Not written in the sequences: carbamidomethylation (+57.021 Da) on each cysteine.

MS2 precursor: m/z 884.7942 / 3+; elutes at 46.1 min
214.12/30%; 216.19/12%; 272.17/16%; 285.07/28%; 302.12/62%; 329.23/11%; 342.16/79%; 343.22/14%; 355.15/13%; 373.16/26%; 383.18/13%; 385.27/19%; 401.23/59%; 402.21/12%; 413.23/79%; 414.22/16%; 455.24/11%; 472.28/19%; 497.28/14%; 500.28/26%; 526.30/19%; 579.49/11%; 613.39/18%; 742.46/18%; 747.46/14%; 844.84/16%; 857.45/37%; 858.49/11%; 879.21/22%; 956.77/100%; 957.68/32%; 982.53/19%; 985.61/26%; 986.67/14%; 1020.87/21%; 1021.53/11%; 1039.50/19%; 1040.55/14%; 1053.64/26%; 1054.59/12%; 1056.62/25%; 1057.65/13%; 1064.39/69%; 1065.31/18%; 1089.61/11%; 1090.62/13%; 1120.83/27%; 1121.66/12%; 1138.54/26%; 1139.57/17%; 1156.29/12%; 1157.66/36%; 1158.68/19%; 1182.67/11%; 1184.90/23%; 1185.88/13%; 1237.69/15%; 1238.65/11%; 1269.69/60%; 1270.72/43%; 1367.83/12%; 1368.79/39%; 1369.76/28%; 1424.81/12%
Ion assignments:
214.12 → b2
272.17 → y2
285.07 → b3
342.16 → b4
385.27 → y3
413.23 → b5
414.22 → b5 isotope
497.28 → y4-NH3
526.30 → b6
579.49 → y10 2+
613.39 → y5
742.46 → y6
747.46 → y21 3+
857.45 → y7
858.49 → y7 isotope
879.21 → p-H2O 3+
956.77 → y18 2+
985.61 → y8
986.67 → y8 isotope
1020.87 → y19 2+ or b21 2+
1056.62 → y9
1057.65 → y9 isotope
1064.39 → y20 2+
1120.83 → y21 2+
1156.29 → y22 2+
1157.66 → y10
1158.68 → y10 isotope
1184.90 → y23 2+
1270.72 → y11
1367.83 → y12
1424.81 → y13
Top candidate: (fo)-NAAGAISKPSDSTGPITAKDEVELPR
P(correct): 90%
Elemental formula: C112H186N32O42
Monoisotopic mass: 2651.3402 Da
Share of listed intensity explained: 56%
Backbone bonds with an ion: 17 of 25
Protein's organism: Homo sapiens
Stretches of unproven order: N1-A2, S7-K8, P9-T13, V22-E23, P25-R26

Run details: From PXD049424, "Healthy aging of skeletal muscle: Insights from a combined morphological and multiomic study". The sample analysed here came from Homo sapiens. Protease used: trypsin. Setup: Orbitrap Fusion Lumos, HCD. Fragment m/z values are accurate only to about 0.5.